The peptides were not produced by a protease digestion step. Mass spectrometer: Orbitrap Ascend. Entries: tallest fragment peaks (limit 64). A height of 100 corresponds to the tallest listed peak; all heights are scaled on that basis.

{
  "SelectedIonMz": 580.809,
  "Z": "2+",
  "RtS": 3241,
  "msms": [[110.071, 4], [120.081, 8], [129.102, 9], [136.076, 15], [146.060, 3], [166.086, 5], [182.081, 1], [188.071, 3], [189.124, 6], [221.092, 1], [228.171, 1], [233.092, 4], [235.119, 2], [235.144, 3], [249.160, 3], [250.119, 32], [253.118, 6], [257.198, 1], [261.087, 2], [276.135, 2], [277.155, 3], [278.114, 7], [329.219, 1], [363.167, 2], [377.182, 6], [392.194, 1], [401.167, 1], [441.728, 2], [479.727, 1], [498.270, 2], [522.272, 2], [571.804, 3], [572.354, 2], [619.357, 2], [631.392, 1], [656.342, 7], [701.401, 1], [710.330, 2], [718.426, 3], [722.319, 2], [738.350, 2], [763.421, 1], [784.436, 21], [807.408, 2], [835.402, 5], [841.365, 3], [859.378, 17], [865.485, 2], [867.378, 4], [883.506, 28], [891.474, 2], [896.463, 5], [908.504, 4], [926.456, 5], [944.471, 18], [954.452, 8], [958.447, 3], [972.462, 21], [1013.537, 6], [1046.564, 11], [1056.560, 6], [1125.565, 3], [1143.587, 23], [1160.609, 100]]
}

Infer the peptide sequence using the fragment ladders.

The precursor appears at m/z 580.809 with charge 2+; its neutral mass is 1159.603 Da.

The y series is read from the C-terminus and starts from water plus a proton (19.018):
y1 166.086: +147.068 = F
y2 253.118: +87.032 = S
y 656.342: +403.224 = an open gap
y 784.436: +128.094 = K
y 883.506: +99.070 = V
y 1046.564: +163.058 = Y
The whole peptide (MH+) lies 114.05 above the last y ion, matching N

b series, read from the N-terminus, starting from a proton (1.007):
b2 278.114: +277.107 = possibly N + Y (order not shown)
b3 377.182: +99.068 = V
b 908.504: +531.322 = an open gap
From the end of the b ladder to the whole peptide (MH+, less water): 234.10 = possibly A + Y, or F + S, or H + P (order not shown)

So far the sequence reads NYVK<403.224>SF, with masses in place of the unread parts.

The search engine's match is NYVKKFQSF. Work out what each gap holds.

KFQ accounts for the 403.224 gap (calc. 403.222).
The whole peptide comes to 1159.603 Da, against 1159.603 measured.

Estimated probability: 0.99
Peak assignments: 120.081 [Imm-F], 136.076 [Imm-Y], 166.086 [y1+], 250.119 [a2+], 253.118 [y2+], 261.087 [b2-NH3+], 278.114 [b2+], 363.167 [y3-H2O+], 377.182 [b3+], 498.270 [b8++], 571.804 [p-H2O++], 656.342 [y5+], 763.421 [b6-NH3+], 784.436 [y6+], 883.506 [y7+], 891.474 [b7-NH3+], 908.504 [b7+], 1046.564 [y8+], 1160.609 [p+]